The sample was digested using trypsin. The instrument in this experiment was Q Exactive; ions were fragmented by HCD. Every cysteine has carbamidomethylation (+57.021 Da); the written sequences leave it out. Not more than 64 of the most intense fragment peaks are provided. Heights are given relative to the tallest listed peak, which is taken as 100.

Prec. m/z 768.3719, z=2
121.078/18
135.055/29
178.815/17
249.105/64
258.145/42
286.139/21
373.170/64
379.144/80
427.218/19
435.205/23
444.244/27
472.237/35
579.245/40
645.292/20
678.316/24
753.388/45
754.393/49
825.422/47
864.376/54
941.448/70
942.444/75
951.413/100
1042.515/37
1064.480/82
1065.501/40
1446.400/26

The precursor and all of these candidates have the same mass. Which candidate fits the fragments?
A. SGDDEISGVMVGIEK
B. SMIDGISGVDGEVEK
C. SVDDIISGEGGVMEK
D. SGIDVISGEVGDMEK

SGIDVISGEVGDMEK, candidate D.

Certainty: strong, 90%
Interpreted peaks:
951.41	y9
1064.48	y10
373.17	b4
864.38	y8
258.15	b3
579.25	y5
472.24	b5
444.24	a5
678.32	y6
286.14	int(GID)